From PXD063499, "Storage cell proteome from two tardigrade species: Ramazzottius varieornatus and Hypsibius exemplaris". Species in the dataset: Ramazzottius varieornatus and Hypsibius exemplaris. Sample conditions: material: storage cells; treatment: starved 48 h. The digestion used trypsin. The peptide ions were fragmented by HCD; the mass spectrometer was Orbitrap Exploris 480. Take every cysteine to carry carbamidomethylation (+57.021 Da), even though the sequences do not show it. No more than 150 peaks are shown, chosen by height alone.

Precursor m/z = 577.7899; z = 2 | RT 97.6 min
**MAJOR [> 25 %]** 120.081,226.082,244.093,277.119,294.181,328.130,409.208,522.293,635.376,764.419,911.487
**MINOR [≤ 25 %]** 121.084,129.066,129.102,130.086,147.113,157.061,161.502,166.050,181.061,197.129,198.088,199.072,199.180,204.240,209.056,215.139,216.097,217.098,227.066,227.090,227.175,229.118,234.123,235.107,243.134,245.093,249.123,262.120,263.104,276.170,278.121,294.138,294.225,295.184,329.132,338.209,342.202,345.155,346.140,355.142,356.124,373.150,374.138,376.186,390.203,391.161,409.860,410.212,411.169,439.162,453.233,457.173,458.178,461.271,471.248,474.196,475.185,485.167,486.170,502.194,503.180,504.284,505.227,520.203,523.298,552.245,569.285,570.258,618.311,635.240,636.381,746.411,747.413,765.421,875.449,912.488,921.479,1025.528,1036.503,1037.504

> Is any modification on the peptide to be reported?
No modification to report.

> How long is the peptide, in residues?
9 residues in total.

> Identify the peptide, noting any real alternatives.
ENFEILDFK
Conf.: almost certain
Other possibilities: none found

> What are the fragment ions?
120.081 (imm F); 121.084 (imm F M+1); 129.102 (y1-H2O); 130.086 (y1-NH3); 147.113 (y1); 199.180 (internal-IL-CO); 215.139 (internal-EI-CO); 216.097 (a2); 217.098 (a2 M+1); 226.082 (b2-H2O); 227.066 (b2-NH3); 227.175 (internal-IL); 229.118 (internal-LD); 234.123 (internal-NF-CO); 235.107 (internal-DF-CO); 243.134 (internal-EI); 244.093 (b2); 249.123 (internal-FE-CO); 262.120 (internal-NF); 263.104 (internal-DF); 276.170 (y2-H2O); 277.119 (internal-FE); 278.121 (internal-FE M+1); 294.181 (y2); 295.184 (y2 M+1); 342.202 (internal-ILD); 373.150 (b3-H2O); 374.138 (b3-NH3); 376.186 (internal-LDF); 390.203 (internal-FEI); 391.161 (b3); 409.208 (y3); 410.212 (y3 M+1); 471.248 (internal-EILD); 502.194 (b4-H2O); 503.180 (b4-NH3); 504.284 (y4-H2O); 520.203 (b4); 522.293 (y4); 523.298 (y4 M+1); 635.376 (y5); 636.381 (y5 M+1); 746.411 (y6-H2O); 747.413 (y6-H2O M+1); 764.419 (y6); 765.421 (y6 M+1); 911.487 (y7); 912.488 (y7 M+1); 1025.528 (y8)

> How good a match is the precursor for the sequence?
Computed m/z 577.7900, giving -0.3 ppm error.

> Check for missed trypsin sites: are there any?
Missed sites: 0.

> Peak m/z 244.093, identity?
The annotation at m/z 244.093 is b2, which stands for the first 2 residues (EN), charge 1+.